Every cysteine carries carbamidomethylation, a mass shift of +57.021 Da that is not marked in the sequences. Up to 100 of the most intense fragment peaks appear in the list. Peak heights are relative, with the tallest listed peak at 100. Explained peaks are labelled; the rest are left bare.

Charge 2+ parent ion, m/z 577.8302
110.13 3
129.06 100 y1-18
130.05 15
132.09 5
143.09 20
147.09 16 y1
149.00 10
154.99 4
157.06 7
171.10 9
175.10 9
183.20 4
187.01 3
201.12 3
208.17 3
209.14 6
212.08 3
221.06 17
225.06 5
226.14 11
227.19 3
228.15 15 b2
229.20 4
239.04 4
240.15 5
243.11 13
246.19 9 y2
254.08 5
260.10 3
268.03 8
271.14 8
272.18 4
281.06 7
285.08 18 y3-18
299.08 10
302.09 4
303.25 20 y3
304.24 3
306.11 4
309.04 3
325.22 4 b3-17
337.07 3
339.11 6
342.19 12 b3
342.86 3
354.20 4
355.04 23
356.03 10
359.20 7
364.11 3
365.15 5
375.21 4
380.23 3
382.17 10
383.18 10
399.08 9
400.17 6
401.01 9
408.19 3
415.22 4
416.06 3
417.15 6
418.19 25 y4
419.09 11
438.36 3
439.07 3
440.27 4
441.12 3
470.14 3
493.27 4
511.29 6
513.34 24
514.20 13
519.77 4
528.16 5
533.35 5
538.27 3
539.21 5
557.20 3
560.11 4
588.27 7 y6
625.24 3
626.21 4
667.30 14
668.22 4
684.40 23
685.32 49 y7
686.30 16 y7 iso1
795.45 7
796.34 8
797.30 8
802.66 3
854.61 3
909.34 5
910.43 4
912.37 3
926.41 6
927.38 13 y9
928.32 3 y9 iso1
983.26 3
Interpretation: VKNQPGIN(+0.98)GVK (85%) / something unlisted (15%)
Modified residues: deamidation on N8; Chemical formula: C50H87N15O16; Calculated mass: 1153.6455 Da; Organism: Escherichia coli; Residues the ladder does not order: V1-K2, G6-I7

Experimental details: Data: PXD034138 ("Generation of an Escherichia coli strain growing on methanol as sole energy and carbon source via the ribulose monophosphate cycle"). The origin of the sample is Escherichia coli. The proteins were cleaved with trypsin. Measured on Orbitrap Fusion Lumos. Fragments were measured at unit resolution, so match them within 0.5 m/z.